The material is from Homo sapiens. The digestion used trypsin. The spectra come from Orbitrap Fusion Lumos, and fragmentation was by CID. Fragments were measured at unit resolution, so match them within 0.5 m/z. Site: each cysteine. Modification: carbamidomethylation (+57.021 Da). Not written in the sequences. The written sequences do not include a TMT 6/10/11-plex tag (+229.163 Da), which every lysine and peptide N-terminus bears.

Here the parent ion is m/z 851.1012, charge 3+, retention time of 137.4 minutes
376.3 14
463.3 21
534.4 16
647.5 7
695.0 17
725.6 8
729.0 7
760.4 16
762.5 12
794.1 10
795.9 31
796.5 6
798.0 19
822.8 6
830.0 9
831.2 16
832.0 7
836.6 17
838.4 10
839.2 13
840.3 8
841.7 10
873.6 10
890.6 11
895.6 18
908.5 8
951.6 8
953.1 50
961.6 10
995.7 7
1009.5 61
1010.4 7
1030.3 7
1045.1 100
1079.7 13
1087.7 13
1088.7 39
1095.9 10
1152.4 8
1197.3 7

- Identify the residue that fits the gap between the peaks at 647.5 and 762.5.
  Observed 115.0, residue mass 115.0, matched to aspartate (D).

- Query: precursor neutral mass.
  2550.282 Da, from (m/z − 1.00728) × 3.

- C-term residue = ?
  The residue is lysine (K).

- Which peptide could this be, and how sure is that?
  * HELMQYDLEMAAQDLASK: 99%

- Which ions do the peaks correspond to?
  376.3: y1 +K | 463.3: y2 +S | 534.4: y3 +A | 647.5: y4 +L | 762.5: y5 +D | 890.6: y6 +Q | 961.6: y7 +A | 760.4: b10²⁺ | 795.9: b11²⁺ +A | 895.6: b13²⁺ +AQ | 953.1: b14²⁺ +D | 1009.5: b15²⁺ +L | 1045.1: b16²⁺ +A | 1088.7: b17²⁺ +S | 873.6: y6-NH3 | 1079.7: b17-H2O²⁺

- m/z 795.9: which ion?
  The peak at m/z 795.9 is assigned to b11²⁺, which represents the first 11 residues (HELMQYDLEMA), charge 2+.